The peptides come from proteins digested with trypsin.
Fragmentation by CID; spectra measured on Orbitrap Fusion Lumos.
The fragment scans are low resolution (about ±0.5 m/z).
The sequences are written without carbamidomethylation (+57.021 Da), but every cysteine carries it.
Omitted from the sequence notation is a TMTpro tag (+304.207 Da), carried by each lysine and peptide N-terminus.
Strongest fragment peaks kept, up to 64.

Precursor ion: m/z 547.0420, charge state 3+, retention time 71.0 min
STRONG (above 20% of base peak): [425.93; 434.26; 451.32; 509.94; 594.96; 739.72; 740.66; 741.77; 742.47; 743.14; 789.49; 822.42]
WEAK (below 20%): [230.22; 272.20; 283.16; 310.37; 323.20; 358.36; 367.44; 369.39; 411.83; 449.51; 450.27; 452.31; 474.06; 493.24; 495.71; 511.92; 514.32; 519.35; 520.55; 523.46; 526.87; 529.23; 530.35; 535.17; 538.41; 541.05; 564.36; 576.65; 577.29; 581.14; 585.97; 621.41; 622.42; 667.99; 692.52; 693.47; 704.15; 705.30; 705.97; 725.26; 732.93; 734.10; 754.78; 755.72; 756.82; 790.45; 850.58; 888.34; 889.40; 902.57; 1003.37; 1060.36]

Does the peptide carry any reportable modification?
No, there is none to report.

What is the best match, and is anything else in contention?
KLPAGIK
Certainty: 99%

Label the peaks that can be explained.
369.39 -> b1^2+ | 425.93 -> b2^2+ | 434.26 -> y1-17 | 451.32 -> y1 | 452.31 -> y1 isotope | 509.94 -> b4^2+ | 538.41 -> b5^2+ | 541.05 -> precursor-18^3+ | 564.36 -> y2 | 585.97 -> b6-18^2+ | 594.96 -> b6^2+ | 621.41 -> y3 | 622.42 -> y3 isotope | 692.52 -> y4 | 789.49 -> y5 | 790.45 -> y5 isotope | 822.42 -> a2 | 850.58 -> b2 | 902.57 -> y6

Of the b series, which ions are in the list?
b1, b2, b4, b5 and b6.

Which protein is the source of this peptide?
Cholesterol transporter ABCA5 (Abca5, Q8CF82), residues 1432 to 1438.

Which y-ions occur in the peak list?
y1, y2, y3, y4, y5 and y6.

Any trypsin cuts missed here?
Yes; the enzyme missed 1, after K1.